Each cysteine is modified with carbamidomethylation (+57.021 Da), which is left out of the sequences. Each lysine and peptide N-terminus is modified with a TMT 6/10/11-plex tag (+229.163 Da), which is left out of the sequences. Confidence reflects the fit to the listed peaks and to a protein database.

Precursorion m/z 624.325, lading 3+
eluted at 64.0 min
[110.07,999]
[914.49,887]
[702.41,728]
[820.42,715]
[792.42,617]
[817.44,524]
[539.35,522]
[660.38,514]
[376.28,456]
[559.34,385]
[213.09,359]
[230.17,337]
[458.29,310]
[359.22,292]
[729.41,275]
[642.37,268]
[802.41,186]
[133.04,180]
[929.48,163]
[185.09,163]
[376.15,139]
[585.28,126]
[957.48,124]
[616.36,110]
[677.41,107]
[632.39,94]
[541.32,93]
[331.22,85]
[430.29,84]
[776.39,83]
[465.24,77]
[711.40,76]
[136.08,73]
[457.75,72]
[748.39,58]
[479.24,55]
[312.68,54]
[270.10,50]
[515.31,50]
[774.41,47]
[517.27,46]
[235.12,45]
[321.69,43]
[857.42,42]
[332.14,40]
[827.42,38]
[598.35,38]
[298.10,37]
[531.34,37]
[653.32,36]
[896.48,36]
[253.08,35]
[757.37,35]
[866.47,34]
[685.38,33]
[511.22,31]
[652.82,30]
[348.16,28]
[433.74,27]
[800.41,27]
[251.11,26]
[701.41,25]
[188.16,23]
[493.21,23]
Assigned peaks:
  110.07 imm H
  133.04 imm C(cam)
  136.08 imm Y
  185.09 int(PD-CO)
  213.09 int(PD)
  230.17 cleaved tag
  235.12 int(HP)
  270.10 int(CH-CO)
  298.10 int(CH)
  331.22 a1
  359.22 b1
  376.15 int(PDY)
  376.28 y1
  430.29 a2
  457.75 y5++
  458.29 b2
  479.24 b6++
  517.27 y6-H2O++
  531.34 a3
  539.35 y2
  541.32 b3-H2O
  559.34 b3
  585.28 b8++
  632.39 a4
  642.37 b4-H2O
  660.38 b4
  685.38 y3-NH3
  702.41 y3
  792.42 a5
  800.41 y4-NH3
  802.41 b5-H2O
  817.44 y4
  820.42 b5
  896.48 y5-H2O
  914.49 y5
  929.48 a6
  957.48 b6
Top candidate: EVTTCHPDYYK
Assignment confidence: almost certain, 99%
Chemical formula: C78[13C]8H129N17[15N]2O25S; Cleavages seen: 10 of 10; Protein's organism: Desulfitobacterium hafniense; Measured neutral mass: 1869.953 Da; Order not shown by the fragments: none

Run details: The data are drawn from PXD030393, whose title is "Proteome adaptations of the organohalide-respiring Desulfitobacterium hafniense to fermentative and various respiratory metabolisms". The sample was taken from Desulfitobacterium hafniense DCB-2. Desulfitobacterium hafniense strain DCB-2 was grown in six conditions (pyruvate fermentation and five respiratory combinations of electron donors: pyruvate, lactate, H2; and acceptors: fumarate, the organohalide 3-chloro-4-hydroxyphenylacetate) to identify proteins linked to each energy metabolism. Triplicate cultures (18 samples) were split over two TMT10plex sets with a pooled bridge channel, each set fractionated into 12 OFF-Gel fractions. Sample conditions: strain: DCB-2; material: cells; extract: OFF-Gel peptide fraction; fraction: 05. Enzymatic digestion was performed using trypsin. Recorded with HCD fragmentation (instrument: Orbitrap Fusion Lumos).